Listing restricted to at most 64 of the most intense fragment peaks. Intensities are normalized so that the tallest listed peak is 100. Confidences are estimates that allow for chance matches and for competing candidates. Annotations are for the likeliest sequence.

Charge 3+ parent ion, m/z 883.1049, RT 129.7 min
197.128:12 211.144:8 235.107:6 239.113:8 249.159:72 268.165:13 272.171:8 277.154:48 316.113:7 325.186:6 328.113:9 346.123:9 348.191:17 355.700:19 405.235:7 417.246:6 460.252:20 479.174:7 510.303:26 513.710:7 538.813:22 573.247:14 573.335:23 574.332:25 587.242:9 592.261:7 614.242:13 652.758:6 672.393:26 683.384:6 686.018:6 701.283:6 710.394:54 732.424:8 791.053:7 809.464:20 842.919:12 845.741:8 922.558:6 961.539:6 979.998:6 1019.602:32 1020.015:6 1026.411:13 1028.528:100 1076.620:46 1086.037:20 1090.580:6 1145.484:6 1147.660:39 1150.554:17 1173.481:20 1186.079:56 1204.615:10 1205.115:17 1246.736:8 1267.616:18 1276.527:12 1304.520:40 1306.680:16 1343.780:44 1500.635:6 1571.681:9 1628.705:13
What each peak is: none made
Possible sequences: unknown
Measured neutral mass: 2646.293 Da

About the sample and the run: Species in the dataset: Homo sapiens and Mus musculus. Enzyme: trypsin. Measurements were performed with Q Exactive as the instrument.